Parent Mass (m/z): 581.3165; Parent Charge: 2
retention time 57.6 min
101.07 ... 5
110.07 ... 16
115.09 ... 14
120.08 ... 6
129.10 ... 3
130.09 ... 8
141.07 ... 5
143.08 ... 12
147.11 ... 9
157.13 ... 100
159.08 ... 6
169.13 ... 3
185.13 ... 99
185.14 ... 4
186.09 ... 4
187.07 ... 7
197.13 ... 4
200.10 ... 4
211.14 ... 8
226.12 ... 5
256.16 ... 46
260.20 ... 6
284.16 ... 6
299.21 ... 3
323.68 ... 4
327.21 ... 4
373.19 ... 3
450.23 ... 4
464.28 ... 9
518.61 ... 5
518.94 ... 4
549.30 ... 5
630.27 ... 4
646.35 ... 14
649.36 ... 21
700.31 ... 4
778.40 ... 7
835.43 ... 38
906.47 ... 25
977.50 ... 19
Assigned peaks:
y1 +K	147.11
y2 +I	260.20
y4 +GF	464.28
y6 +GQ	649.36
y8 +GE	835.43
y9 +A	906.47
y10 +A	977.50
b2 +AL	185.13
b3 +A	256.16
y1-H2O	129.10
y1-NH3	130.09
a2	157.13
internal AA-CO	115.09
internal AA	143.08
internal GE-CO	159.08
internal GQ	186.09
internal GE	187.07
internal AAG	200.10
imm(Q)	101.07
imm(F)	120.08
Sequence: ALAAGEGQGFIK
Confidence in the match: 99%
Error: -0.5 ppm; Bonds covered: 7 of 11; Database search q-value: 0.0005; Precursor neutral mass: 1160.618 Da; Order not fixed by the main ion series: A1-L2, G5-E6, G7-Q8, G9-F10

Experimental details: Digestion was done with trypsin. Spectra were recorded on Q Exactive using HCD fragmentation.